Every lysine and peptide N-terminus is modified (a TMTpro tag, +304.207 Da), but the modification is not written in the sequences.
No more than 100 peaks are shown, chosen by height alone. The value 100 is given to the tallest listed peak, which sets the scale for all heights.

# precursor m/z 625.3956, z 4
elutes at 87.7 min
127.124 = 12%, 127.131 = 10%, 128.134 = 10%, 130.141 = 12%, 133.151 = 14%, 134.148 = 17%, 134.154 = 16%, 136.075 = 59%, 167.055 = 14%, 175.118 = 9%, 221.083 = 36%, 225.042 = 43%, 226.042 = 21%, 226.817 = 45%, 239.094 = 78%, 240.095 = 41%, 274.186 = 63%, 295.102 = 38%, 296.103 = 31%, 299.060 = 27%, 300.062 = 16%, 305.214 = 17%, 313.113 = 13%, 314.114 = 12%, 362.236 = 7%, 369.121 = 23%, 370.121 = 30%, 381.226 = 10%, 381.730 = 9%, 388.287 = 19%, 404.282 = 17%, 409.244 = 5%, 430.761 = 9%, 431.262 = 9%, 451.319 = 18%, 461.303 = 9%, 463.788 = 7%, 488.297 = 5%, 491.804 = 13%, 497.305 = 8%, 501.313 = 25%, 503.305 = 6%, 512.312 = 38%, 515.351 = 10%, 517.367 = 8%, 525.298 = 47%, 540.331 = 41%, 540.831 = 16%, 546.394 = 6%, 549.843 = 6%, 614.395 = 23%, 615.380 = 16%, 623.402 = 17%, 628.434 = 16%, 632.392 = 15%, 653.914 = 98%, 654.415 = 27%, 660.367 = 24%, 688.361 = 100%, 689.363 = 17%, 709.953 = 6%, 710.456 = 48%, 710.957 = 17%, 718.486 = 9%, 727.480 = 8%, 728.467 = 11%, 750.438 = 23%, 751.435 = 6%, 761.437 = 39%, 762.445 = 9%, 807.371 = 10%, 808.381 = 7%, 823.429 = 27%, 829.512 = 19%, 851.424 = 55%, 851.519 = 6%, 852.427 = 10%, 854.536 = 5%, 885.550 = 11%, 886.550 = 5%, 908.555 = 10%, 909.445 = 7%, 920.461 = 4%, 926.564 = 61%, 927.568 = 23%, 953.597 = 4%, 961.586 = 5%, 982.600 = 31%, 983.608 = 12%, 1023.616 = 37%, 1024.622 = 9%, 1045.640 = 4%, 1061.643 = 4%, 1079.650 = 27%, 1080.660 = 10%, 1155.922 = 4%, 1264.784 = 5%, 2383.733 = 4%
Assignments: 127.12 = tag reporter; 127.13 = tag reporter; 128.13 = tag reporter; 130.14 = tag reporter; 133.15 = tag reporter; 134.15 = tag reporter; 134.15 = tag reporter; 175.12 = y1; 274.19 = y2; 305.21 = intact tag; 404.28 = b1; 491.80 = y10^2; 501.31 = y5; 517.37 = b2; 540.33 = y11^2; 540.83 = y11^2 M+1; 614.40 = y6; 632.39 = b3; 653.91 = b6^2; 654.42 = b6^2 M+1; 710.46 = b7^2; 710.96 = b7^2 M+1; 727.48 = y7; 761.44 = b4; 762.45 = b4 M+1; 885.55 = y9; 886.55 = y9 M+1; 982.60 = y10; 983.61 = y10 M+1; 1061.64 = y11-H2O; 1079.65 = y11; 1080.66 = y11 M+1
What it could be:
1) VIDEIKLPPGTIIGAVVR (99%)
Modified residues: only the fixed ones
Precursor mass error: +1.6 ppm
Backbone bonds with an ion: 13 of 17
Precursor neutral mass: 2497.553 Da
Probably mixed in: GYYYPPTLLLDVR (3+), giving 525.30 = b2; 615.38 = y5; 688.36 = b3; 728.47 = y6; 829.51 = y7; 851.42 = b4; 926.56 = y8; 1023.62 = y9

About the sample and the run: Digested with trypsin. Acquisition instrument: Orbitrap Fusion Lumos.